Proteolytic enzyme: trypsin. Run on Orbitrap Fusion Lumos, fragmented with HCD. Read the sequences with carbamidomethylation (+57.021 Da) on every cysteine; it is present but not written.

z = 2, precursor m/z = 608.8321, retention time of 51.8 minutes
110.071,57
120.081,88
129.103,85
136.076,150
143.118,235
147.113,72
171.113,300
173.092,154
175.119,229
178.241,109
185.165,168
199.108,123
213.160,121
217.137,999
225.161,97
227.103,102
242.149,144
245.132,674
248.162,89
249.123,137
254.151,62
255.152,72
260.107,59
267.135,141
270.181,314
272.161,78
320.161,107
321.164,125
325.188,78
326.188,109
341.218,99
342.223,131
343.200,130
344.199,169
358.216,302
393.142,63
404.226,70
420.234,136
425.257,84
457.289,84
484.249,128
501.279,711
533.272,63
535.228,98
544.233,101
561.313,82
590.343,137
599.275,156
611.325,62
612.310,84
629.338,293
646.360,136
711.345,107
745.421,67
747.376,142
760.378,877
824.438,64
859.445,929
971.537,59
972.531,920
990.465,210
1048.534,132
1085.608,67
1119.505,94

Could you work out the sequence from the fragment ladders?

Precursor m/z = 608.8321, charge = 2+, neutral mass = 1215.650 Da.

Beginning at water plus a proton (19.018), read the y ions from the C-terminus:
y1 175.119: +156.101 = R
y(n) 404.226: +229.107 = a gap that fits Q + T (order open)
y(n) 501.279: +97.053 = P
y(n) 629.338: +128.059 = Q
y(n) 760.378: +131.040 = M
y(n) 859.445: +99.067 = V
y(n) 972.531: +113.086 = L/I
y(n) 1085.608: +113.077 = L/I
MH+ minus the last y ion: 131.05 = M

b ladder (N-terminus first), start = proton (1.007):
b2 245.132: +244.125 = a gap that fits F + P, or L/I + M (order open)
b3 358.216: +113.084 = L/I
b4 457.289: +99.073 = V

Putting the steps together: MLLVMQP<gap 229.107>R. This is not a full sequence. L = Leu or Ile.

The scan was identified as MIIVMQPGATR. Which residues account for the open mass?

The gap of 229.107 is GAT, calculated 229.106.
The peptide's calculated mass is 1215.647 Da.

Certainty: 0.99
Peak identities: 173.092 (internal-AT), 175.119 (y1), 185.165 (internal-IV-CO), 213.160 (internal-IV), 217.137 (a2), 245.132 (b2), 260.107 (internal-MQ), 344.199 (internal-IVM), 358.216 (b3), 404.226 (y4), 457.289 (b4), 484.249 (y5-NH3), 501.279 (y5), 611.325 (y6-H2O), 612.310 (y6-NH3), 629.338 (y6), 760.378 (y7), 859.445 (y8), 972.531 (y9), 1085.608 (y10)